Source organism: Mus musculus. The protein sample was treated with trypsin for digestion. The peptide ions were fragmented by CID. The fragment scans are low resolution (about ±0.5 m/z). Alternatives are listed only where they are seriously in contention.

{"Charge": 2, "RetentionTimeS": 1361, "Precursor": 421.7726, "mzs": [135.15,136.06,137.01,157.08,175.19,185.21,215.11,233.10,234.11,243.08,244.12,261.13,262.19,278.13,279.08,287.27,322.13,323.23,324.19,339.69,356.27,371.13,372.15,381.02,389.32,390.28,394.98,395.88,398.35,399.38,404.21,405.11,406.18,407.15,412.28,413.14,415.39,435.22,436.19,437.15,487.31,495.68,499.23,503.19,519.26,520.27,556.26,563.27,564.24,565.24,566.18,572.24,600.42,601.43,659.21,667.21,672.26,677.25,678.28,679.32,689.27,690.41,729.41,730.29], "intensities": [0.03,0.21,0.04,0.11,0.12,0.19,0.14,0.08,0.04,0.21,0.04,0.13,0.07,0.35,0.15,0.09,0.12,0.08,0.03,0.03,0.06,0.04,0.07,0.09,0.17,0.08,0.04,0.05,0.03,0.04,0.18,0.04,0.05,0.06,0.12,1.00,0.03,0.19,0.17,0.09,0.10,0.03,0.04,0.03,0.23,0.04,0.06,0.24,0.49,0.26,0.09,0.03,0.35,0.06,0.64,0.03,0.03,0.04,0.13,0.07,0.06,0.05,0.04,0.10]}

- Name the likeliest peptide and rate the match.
  1. LELAEK[Label:13C(6)]K[Label:13C(6)]: confident

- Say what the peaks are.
  - 287.27: y2
- 487.31: y4
- 600.42: y5
- 729.41: y6
- 243.08: b2
- 356.27: b3
- 556.26: b5
- 135.15: y1-H2O
- 136.06: y1-NH3
- 398.35: y3-H2O
- 215.11: a2
- 413.14: prec-H2O++
- 601.43: y5 iso1

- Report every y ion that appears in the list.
  y2, y4, y5 and y6.